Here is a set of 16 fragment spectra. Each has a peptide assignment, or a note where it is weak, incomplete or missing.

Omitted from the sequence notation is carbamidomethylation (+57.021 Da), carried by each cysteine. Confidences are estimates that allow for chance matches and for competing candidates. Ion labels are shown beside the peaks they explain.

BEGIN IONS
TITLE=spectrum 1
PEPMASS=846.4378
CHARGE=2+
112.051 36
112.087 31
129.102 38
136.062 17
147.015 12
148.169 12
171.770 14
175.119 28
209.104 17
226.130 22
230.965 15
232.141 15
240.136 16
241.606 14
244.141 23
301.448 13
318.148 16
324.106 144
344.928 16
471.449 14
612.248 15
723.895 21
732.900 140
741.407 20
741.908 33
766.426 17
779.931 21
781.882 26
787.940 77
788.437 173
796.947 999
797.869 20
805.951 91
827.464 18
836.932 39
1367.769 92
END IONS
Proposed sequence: unidentified

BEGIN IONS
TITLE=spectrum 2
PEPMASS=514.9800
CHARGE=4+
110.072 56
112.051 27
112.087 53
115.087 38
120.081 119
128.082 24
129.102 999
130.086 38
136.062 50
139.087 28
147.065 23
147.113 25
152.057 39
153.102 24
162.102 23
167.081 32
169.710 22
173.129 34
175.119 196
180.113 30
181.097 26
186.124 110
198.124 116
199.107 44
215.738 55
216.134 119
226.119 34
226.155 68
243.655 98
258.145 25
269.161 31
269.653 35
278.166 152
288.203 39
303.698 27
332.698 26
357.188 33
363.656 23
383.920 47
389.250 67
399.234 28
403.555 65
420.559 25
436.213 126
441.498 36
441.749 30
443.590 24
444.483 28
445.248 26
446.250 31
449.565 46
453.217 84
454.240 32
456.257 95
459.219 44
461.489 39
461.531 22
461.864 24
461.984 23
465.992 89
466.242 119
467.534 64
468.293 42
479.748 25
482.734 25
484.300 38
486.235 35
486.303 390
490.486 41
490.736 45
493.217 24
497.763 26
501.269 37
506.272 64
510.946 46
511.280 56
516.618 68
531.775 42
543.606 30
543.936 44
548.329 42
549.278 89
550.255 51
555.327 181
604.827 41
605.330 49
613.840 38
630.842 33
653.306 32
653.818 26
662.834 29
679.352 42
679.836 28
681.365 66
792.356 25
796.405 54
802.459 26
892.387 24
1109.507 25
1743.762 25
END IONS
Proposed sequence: no peptide assigned

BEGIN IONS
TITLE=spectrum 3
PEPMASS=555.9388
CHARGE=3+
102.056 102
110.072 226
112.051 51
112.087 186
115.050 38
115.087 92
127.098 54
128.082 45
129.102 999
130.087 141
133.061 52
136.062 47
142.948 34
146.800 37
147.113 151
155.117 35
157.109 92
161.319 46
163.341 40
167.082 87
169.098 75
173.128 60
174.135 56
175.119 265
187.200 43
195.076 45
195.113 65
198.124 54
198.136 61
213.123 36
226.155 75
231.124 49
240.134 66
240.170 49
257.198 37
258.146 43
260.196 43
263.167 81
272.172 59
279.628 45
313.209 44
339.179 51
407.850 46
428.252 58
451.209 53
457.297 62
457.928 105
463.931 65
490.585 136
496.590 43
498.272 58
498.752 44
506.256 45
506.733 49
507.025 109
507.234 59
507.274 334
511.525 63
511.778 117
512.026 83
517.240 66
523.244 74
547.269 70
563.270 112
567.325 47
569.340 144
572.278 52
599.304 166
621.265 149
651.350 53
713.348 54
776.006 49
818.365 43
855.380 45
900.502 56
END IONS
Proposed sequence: no peptide assigned

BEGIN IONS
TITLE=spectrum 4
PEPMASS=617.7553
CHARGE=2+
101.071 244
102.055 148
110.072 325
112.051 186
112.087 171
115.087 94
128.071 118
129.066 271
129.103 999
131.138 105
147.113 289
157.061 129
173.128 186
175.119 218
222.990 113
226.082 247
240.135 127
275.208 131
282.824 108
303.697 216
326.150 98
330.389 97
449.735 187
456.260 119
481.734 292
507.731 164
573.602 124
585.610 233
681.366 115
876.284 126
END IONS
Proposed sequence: no peptide assigned

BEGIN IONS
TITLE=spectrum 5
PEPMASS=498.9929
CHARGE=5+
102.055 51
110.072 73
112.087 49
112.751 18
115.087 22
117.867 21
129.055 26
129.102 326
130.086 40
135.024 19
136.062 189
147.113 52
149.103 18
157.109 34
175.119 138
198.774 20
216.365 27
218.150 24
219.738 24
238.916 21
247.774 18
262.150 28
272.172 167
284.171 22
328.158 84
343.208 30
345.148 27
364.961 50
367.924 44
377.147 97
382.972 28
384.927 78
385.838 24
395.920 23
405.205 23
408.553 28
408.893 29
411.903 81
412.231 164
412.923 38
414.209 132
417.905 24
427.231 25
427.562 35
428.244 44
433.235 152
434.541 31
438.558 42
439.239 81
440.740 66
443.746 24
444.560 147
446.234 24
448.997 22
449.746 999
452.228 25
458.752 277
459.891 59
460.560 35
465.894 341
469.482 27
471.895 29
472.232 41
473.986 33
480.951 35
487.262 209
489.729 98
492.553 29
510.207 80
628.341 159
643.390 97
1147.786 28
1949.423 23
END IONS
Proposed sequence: unknown

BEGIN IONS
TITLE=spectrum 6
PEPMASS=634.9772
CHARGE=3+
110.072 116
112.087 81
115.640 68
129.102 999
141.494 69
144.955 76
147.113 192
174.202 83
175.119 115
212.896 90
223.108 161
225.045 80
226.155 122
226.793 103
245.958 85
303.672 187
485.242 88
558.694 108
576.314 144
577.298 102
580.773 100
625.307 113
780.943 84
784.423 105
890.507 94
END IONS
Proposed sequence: unknown

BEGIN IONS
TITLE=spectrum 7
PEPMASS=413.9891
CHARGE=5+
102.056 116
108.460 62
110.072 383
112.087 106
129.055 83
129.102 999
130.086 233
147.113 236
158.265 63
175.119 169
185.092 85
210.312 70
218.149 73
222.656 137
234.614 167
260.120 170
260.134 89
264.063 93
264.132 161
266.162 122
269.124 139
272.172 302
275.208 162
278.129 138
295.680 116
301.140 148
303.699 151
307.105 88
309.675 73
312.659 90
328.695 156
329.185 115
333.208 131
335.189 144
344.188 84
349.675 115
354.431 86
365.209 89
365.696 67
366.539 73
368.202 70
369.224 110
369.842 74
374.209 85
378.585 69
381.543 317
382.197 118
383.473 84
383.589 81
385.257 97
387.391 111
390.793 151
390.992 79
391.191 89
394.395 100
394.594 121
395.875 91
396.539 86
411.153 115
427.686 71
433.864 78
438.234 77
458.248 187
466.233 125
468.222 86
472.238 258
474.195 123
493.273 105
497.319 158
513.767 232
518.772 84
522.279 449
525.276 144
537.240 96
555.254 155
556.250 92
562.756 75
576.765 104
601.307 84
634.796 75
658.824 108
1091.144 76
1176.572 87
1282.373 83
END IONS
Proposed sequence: no reliable match

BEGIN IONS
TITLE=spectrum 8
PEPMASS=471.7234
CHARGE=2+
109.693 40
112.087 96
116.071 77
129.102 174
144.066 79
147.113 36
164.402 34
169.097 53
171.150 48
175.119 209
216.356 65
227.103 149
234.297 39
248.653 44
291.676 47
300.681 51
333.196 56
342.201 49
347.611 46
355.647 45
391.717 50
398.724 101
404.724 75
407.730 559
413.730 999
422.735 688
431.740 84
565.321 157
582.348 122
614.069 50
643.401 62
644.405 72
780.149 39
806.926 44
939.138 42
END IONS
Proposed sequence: no confident match

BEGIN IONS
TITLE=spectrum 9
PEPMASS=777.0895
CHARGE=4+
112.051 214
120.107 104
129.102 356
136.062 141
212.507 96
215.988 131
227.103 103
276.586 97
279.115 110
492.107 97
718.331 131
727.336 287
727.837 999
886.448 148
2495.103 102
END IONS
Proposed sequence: no reliable match

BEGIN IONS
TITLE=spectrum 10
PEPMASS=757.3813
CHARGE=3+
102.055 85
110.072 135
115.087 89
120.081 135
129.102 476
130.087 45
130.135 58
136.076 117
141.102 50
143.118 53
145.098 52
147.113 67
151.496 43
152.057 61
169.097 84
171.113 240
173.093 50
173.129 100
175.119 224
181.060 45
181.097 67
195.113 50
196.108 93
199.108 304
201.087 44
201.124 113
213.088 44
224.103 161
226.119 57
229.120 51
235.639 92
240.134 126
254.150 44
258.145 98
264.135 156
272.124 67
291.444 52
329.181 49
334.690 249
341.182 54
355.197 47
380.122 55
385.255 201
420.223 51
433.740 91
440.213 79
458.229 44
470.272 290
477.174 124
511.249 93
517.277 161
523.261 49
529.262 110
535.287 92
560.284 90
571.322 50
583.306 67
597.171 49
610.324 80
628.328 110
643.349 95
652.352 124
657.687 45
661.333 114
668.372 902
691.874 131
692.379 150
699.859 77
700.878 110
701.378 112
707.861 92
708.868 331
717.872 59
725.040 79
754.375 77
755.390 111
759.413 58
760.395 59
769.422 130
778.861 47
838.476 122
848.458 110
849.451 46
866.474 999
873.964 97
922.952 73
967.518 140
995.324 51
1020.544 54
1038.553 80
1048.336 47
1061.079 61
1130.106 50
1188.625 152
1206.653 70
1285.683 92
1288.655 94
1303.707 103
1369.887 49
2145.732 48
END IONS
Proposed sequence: not identified

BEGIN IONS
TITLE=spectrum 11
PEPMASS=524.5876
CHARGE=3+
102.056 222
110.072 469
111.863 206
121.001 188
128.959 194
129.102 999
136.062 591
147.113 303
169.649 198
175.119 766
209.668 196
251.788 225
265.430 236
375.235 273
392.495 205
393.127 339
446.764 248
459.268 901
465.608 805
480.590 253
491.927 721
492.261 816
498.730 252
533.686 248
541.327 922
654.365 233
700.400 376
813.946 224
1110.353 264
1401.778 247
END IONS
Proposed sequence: unidentified

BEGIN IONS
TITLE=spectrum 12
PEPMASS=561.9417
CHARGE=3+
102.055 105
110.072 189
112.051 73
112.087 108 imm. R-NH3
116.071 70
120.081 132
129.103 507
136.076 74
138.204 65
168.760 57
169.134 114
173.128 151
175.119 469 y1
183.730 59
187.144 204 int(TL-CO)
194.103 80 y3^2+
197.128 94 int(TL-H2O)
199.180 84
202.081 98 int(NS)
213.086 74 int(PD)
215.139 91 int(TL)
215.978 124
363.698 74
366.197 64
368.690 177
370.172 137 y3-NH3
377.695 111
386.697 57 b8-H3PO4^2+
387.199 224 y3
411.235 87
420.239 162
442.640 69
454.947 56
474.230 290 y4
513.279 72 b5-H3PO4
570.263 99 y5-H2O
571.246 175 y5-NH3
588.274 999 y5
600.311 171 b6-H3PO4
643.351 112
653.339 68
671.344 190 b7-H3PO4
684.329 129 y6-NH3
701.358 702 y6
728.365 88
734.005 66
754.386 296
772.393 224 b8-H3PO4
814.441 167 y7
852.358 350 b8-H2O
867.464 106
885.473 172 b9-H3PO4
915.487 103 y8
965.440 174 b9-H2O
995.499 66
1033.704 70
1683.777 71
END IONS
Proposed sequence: RLSSS(ph)SATLLNSPDR
Probability correct: 0.30
Alternatives: RLS(ph)SSSATLLNSPDR, 0.25; RLSS(ph)SSATLLNSPDR, 0.25; RLSSSS(ph)ATLLNSPDR, 0.20

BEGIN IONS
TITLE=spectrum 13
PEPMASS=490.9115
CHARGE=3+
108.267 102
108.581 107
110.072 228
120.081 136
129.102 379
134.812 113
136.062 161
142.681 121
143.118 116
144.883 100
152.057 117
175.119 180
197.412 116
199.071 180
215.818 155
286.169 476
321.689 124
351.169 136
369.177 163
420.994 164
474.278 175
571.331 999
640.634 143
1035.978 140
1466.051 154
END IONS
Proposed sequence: unidentified

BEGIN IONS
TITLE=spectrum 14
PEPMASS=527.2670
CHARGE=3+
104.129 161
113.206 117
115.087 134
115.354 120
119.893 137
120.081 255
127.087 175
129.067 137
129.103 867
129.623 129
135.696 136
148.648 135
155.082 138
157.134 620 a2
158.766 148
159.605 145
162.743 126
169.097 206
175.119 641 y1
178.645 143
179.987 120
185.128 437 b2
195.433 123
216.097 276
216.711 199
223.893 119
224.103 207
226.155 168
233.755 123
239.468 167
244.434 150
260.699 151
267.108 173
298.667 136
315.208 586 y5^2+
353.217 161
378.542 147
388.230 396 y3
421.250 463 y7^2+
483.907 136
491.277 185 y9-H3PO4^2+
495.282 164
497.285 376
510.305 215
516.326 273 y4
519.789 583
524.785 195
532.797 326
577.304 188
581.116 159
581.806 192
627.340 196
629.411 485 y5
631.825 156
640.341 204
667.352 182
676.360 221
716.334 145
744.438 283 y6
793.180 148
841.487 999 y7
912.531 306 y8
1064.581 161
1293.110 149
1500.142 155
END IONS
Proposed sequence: LATNTS(ph)APDLKNVR
Probability correct: 0.80
Alternatives: LAT(ph)NTSAPDLKNVR, 0.10; LATNT(ph)SAPDLKNVR, 0.10

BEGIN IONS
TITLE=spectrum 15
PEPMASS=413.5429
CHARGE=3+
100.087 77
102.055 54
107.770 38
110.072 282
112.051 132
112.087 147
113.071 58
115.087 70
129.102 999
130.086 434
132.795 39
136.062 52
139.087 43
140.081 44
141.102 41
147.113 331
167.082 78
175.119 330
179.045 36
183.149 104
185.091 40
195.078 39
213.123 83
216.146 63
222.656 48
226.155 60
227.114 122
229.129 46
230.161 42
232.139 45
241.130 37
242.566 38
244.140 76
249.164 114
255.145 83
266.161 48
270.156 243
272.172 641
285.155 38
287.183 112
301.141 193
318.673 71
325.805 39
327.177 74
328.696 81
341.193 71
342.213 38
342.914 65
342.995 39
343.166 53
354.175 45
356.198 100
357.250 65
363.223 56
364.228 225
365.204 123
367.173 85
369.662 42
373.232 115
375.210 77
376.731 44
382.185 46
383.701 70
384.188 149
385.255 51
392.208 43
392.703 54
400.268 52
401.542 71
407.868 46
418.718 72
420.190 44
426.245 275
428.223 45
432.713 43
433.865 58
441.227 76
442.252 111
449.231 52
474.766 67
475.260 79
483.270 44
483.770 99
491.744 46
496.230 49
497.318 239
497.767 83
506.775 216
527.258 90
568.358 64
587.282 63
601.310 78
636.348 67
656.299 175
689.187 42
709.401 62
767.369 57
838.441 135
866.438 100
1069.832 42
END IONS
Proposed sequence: unidentified

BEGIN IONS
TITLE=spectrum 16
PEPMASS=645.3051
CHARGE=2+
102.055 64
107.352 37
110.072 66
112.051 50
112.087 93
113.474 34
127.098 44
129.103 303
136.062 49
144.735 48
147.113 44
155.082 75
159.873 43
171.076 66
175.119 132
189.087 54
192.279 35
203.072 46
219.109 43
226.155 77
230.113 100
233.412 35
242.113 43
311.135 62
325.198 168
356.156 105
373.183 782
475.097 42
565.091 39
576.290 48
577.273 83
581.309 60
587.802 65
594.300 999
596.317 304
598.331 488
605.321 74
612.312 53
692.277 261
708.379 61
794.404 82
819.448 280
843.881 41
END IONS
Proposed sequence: no peptide assigned

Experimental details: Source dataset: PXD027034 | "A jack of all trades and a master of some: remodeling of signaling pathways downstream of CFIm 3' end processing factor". This one is from Homo sapiens. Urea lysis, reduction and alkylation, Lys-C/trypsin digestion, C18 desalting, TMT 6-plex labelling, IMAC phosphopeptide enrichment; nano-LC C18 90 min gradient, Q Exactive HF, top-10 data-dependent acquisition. Run on Q Exactive HF.